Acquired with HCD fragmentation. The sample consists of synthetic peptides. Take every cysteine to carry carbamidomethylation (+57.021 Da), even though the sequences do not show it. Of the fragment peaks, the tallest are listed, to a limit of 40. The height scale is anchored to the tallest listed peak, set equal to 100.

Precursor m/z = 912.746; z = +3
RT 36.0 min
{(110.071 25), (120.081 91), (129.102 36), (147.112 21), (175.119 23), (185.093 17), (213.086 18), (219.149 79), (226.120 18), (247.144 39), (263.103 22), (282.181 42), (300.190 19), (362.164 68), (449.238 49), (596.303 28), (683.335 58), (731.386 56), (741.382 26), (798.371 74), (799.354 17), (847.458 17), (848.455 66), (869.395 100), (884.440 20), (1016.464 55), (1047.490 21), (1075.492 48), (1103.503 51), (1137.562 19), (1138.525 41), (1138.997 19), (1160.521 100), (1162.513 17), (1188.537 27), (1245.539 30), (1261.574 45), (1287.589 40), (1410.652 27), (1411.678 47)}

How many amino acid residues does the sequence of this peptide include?
Residues: 25.

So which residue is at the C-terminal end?
It is lysine (K).

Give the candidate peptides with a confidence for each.
VFDVNRPCSPDSTTGSFADSFSSQK
How sure: 99%

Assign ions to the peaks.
[(147.112, "y1"), (449.238, "y4"), (596.303, "y5"), (683.335, "y6"), (798.371, "y7"), (869.395, "y8"), (1016.464, "y9"), (1103.503, "y10"), (1160.521, "y11"), (1261.574, "y12"), (1245.539, "y23++"), (247.144, "b2"), (362.164, "b3"), (731.386, "b6"), (1075.492, "b9"), (1287.589, "b11"), (129.102, "y1-H2O"), (219.149, "a2"), (185.093, "int SP"), (213.086, "int PD"), (263.103, "int FD"), (120.081, "imm(F)")]

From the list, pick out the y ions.
y1, y4, y5, y6, y7, y8, y9, y10, y11, y12 and y23.

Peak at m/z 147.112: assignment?
The peak at m/z 147.112 belongs to y1, i.e. the last residue (K), charge 1+.

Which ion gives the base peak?
The peak at m/z 869.395 belongs to y8, i.e. the last 8 residues (ADSFSSQK), charge 1+.

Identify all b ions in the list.
b2, b3, b6, b9 and b11.